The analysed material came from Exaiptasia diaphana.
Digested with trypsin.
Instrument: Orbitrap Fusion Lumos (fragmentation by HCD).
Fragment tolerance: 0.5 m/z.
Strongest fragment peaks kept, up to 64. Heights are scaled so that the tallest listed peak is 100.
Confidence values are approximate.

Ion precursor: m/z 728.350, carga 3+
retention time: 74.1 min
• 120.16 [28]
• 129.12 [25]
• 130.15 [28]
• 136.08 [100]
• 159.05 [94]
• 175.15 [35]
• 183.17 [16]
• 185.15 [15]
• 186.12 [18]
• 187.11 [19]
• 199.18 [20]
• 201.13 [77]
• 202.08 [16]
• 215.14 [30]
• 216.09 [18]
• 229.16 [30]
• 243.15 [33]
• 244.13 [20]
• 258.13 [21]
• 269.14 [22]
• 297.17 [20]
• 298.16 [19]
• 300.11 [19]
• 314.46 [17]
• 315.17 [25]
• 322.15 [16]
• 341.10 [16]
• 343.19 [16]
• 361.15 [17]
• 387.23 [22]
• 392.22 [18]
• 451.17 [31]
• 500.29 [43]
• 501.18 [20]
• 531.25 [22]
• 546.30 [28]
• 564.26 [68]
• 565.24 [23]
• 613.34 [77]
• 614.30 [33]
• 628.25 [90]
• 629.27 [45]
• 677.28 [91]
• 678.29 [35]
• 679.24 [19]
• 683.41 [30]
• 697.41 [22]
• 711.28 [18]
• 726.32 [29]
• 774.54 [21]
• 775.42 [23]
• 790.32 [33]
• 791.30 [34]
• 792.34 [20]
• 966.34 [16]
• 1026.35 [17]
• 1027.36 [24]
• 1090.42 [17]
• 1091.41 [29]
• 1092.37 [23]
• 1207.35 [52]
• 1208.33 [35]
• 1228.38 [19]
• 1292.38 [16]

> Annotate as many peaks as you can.
175.15 = y1; 322.15 = y2; 451.17 = y3; 564.26 = y4; 677.28 = y5; 790.32 = y6; 1091.41 = y8; 243.15 = b2; 343.19 = b6 2+; 1207.35 = b10; 697.41 = b11 2+; 215.14 = a2; 546.30 = y8 2+ or y4-H2O; 136.08 = imm Y; 159.05 = imm W; 565.24 = y4 isotope; 678.29 = y5 isotope; 1208.33 = b10 isotope

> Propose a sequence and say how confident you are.
LENAEKDYEDWLLIEM(ox)R
ID confidence: near certain
Competing matches: none